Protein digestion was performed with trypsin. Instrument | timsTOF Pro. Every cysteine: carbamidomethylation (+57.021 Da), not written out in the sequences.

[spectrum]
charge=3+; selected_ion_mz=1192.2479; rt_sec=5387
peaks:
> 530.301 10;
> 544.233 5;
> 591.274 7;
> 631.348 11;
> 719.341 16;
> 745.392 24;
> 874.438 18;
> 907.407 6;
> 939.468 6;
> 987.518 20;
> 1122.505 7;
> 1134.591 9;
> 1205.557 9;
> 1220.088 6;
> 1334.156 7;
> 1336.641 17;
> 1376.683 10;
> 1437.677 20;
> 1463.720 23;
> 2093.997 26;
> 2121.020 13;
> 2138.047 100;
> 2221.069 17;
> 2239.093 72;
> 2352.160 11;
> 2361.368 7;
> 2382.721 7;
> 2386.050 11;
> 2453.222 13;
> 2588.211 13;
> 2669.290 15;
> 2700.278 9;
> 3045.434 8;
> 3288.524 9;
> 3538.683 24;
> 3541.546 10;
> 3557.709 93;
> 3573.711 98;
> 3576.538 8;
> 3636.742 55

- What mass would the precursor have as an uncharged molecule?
  Subtract 1.00728 from the m/z and multiply the result by 3: 3573.722 Da.

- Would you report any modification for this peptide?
  None.

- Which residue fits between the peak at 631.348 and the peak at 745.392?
  The difference is 114.044, which corresponds to asparagine (N), residue mass 114.043.

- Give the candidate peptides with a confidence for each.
  LQDYAQSTSQTLTPYAETISNQFLENTNQLR - very high

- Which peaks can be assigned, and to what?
  530.301 -> y4; 631.348 -> y5; 745.392 -> y6; 874.438 -> y7; 987.518 -> y8; 1134.591 -> y9; 1376.683 -> y11; 1463.720 -> y12; 939.468 -> y16^2+; 2138.047 -> y18; 2239.093 -> y19; 2352.160 -> y20; 2453.222 -> y21; 591.274 -> b5; 719.341 -> b6; 907.407 -> b8; 1122.505 -> b10; 1336.641 -> b12; 1437.677 -> b13; 2588.211 -> b23; 3045.434 -> b27; 2121.020 -> y18-NH3; 2221.069 -> y19-H2O; 1205.557 -> b11-H2O; 2093.997 -> b19-H2O

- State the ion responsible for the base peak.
  The peak at m/z 2138.047 is the ion y18, which here means the last 18 residues (PYAETISNQFLENTNQLR), charge 1+.

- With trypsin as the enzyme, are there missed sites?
  There are none.

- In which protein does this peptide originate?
  Apolipoprotein A-I-like (LOC109074514, A0A9Q9WBF6, Cyprinus carpio), residues 73 to 103; the same sequence is also encoded elsewhere (other genes: 2).